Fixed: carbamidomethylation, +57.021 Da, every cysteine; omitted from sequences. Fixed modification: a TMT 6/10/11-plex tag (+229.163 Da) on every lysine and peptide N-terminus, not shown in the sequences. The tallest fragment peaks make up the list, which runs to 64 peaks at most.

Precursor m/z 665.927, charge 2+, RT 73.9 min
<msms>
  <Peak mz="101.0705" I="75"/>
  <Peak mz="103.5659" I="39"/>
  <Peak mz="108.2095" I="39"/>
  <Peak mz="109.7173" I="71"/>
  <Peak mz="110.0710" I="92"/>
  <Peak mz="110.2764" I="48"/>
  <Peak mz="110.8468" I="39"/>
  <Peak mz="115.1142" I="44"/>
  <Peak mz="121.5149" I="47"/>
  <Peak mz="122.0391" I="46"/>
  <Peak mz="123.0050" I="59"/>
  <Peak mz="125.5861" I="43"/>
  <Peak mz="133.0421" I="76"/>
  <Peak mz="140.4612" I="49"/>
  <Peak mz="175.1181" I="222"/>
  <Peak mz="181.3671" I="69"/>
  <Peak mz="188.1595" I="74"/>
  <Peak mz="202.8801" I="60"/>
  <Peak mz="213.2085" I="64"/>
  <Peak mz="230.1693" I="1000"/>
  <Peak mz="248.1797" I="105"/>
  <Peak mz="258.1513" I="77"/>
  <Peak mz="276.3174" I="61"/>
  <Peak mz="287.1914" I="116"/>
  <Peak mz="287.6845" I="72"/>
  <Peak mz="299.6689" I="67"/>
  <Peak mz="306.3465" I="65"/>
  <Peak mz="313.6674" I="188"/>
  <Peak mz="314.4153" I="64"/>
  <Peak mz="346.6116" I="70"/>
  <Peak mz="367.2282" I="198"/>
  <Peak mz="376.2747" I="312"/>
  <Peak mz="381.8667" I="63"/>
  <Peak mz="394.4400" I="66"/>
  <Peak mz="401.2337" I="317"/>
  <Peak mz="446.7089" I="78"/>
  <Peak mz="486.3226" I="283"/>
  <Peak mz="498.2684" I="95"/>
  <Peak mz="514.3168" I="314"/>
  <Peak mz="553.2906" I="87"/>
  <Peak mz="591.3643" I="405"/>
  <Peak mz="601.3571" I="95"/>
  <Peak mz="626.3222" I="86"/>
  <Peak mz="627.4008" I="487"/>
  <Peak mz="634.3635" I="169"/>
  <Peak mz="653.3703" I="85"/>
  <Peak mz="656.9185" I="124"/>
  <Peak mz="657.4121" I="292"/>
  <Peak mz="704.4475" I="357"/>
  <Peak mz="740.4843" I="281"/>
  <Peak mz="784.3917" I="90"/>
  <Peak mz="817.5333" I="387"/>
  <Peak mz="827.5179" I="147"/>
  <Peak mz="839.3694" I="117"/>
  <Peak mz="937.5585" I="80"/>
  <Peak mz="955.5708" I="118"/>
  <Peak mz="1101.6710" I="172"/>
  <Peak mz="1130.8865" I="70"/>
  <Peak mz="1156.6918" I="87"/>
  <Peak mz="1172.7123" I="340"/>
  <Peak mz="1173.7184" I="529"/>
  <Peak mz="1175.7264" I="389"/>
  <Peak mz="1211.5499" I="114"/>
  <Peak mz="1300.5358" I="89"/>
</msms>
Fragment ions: 376.2747 y1; 591.3643 y3; 704.4475 y4; 817.5333 y5; 287.1914 b1; 401.2337 b2; 514.3168 b3; 627.4008 b4; 740.4843 b5; 827.5179 b6; 955.5708 b7; 937.5585 b7-H2O; 486.3226 a3; 656.9185 prec-H2O++; 657.4121 prec-NH3++; 101.0705 Imm-Q; 230.1693 tag ion
Sequence: GNILLSQK - very high
PTMs: only the fixed ones; Chemical formula: C54[13C]8H109N13[15N]2O16; Monoisotopic mass: 1329.8386 Da; Intensity explained: 51%; Neutral mass: 1329.839 Da; Order not fixed by the main ion series: none

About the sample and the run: The sample material stems from Felis catus. The sample: material: kidney cortex. Peptides were generated by digestion with trypsin. MS instrument: Orbitrap Fusion Lumos.